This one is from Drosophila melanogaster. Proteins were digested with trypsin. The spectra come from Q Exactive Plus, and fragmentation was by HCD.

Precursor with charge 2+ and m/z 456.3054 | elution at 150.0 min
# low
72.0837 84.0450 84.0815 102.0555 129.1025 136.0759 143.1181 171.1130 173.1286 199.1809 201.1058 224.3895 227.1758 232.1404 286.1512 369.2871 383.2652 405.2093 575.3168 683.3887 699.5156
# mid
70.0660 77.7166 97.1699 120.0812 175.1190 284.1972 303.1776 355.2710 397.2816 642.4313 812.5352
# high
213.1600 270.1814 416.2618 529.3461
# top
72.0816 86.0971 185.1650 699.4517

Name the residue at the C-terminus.
R (arginine).

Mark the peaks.
imm V (72.0816) | imm L/I (86.0971) | internal-LG-CO (143.1181) | internal-LG (171.1130) | y1 (175.1190) | a2 (185.1650) | internal-LL-CO (199.1809) | b2 (213.1600) | internal-LL (227.1758) | y2 (232.1404) | b3 (270.1814) | internal-LGL (284.1972) | y3-NH3 (286.1512) | y3 (303.1776) | a4 (355.2710) | b4 (383.2652) | internal-LGLL (397.2816) | y4 (416.2618) | y5 (529.3461) | y6 (642.4313) | y7 (699.4517) | y8 (812.5352)

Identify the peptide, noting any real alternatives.
VLGLLLAGR (almost certain)